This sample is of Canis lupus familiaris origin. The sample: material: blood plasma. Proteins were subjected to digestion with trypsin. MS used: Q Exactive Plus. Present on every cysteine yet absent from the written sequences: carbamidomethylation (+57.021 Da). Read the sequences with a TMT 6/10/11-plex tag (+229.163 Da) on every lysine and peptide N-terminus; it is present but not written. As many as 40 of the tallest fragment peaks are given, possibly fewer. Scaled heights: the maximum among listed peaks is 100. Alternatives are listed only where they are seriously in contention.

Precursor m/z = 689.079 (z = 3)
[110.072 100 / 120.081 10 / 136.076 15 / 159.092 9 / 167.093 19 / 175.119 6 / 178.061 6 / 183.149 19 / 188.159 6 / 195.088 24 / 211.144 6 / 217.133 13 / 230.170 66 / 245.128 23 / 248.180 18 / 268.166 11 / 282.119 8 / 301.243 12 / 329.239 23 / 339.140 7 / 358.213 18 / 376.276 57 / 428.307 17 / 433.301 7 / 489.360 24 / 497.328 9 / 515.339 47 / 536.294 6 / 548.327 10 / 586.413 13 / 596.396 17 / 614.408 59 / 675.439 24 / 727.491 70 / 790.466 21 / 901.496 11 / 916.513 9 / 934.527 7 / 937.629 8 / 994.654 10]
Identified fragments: y1 +K 376.276; y2 +L 489.360; y3 +W 675.439; y4 +D 790.466; y6++ +H[Oxidation]Q 536.294; b1 +V 329.239; b2 +V 428.307; b3 +S 515.339; b4 +V 614.408; b5 +L 727.491; b7 +PI 937.629; b8 +G 994.654; y5-NH3 901.496; b3-H2O 497.328; b4-H2O 596.396; a1 301.243; a4 586.413; internal LP-CO 183.149; internal LP 211.144; internal PIG 268.166; internal H[Oxidation]Q 282.119; internal GH[Oxidation]Q 339.140; imm(H) 110.072; imm(W) 159.092; intact tag 230.170
Candidate: VVSVLPIGH[Oxidation]QDWLK 0.70; else anything else 0.30